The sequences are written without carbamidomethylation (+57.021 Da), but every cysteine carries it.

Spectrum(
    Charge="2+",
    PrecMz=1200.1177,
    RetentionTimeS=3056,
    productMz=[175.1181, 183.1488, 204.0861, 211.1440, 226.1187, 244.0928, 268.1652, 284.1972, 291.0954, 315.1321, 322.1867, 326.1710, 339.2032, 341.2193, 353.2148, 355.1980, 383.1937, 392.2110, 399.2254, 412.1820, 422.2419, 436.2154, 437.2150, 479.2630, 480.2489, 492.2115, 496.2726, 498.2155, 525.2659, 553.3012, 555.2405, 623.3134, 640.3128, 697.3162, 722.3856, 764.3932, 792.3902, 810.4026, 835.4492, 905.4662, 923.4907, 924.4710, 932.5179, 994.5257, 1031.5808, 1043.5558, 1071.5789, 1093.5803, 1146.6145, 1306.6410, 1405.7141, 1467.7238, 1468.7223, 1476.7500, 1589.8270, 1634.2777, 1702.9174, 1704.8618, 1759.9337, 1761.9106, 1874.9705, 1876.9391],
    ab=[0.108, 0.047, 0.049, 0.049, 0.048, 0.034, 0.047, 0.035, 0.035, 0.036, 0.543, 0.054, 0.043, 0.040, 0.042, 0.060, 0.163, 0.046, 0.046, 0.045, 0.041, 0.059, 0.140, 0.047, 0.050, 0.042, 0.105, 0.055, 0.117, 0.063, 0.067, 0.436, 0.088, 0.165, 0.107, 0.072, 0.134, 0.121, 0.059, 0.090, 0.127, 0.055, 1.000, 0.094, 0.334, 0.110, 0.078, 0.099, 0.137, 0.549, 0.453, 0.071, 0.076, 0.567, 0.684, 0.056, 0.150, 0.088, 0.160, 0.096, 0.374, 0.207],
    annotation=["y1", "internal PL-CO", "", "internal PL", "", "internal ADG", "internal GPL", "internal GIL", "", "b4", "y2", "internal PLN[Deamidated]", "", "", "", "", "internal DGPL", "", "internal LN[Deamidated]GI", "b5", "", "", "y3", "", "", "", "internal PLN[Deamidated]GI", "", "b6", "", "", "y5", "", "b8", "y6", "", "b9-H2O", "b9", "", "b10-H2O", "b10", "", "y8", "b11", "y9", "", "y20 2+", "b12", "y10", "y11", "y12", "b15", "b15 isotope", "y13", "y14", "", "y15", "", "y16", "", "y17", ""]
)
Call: AADGPLN[Deamidated]GILAVCDVPLVSVDFR (confidence 0.99)
Modified residues: deamidation on N7
Molecular formula: C106H171N27O34S
Intensity explained: 82%
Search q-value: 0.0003
Measured neutral mass: 2398.221 Da
Residues whose order the peaks leave open: A1-D3, P16-L17, S19-V20

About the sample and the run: Sample species: Nicotiana benthamiana. Sample details: material: leaf; treatment: biotin labelling; time: 2 h; extract: streptavidin enrichment of biotinylated proteins. Proteins were subjected to digestion with trypsin. Setup: Q Exactive, HCD.